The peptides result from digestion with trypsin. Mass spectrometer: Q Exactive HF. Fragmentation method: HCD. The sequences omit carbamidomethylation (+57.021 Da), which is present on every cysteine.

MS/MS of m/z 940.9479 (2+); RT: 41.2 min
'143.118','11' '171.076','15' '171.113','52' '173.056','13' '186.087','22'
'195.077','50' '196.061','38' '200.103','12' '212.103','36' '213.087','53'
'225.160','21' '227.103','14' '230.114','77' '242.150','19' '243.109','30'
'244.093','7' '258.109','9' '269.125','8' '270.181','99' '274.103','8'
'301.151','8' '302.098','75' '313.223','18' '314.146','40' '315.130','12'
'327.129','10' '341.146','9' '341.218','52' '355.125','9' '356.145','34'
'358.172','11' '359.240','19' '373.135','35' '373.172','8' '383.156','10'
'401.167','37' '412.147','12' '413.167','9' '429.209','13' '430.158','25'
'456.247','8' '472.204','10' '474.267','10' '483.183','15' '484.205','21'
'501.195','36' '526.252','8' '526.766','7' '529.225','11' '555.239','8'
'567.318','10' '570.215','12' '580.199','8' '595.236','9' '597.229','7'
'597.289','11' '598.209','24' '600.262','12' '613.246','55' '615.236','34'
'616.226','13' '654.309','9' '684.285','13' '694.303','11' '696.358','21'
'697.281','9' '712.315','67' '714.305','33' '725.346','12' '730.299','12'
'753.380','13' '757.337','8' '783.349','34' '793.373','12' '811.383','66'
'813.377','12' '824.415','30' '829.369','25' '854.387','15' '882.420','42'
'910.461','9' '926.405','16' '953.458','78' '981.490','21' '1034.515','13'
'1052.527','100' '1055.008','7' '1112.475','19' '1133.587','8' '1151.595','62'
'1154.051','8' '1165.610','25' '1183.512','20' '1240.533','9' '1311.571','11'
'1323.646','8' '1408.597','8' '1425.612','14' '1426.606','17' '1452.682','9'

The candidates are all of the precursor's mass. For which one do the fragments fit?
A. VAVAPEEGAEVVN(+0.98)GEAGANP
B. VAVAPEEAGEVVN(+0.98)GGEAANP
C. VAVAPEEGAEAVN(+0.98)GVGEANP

A, which is VAVAPEEGAEVVN(+0.98)GEAGANP. Matched b and y ions stand at 18 for A, 14 for B and 10 for C.

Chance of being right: 90%
Peak annotations: 143.118 -> a2, 171.113 -> b2, 200.103 -> internal AGA, 212.103 -> y2-18, 213.087 -> y2-17, 230.114 -> y2, 242.150 -> internal AVA, 243.109 -> internal GAN, 258.109 -> internal EGA, 270.181 -> b3, 301.151 -> y3, 302.098 -> internal N(+0.98)GE, 313.223 -> a4, 314.146 -> internal AGAN, 315.130 -> internal GEAG, 341.146 -> y4-17, 341.218 -> b4, 356.145 -> internal PEE, 358.172 -> y4, 373.135 -> internal N(+0.98)GEA, 401.167 -> internal VN(+0.98)GE, 413.167 -> internal PEEG, 429.209 -> y5, 484.205 -> internal PEEGA, 567.318 -> b6, 613.246 -> internal PEEGAE, 696.358 -> b7, 730.299 -> y8, 753.380 -> b8, 824.415 -> b9, 829.369 -> y9, 953.458 -> b10, 1034.515 -> b11-18, 1052.527 -> b11, 1133.587 -> b12-18, 1151.595 -> b12, 1323.646 -> b14, 1425.612 -> y15-18, 1426.606 -> y15-17, 1452.682 -> b15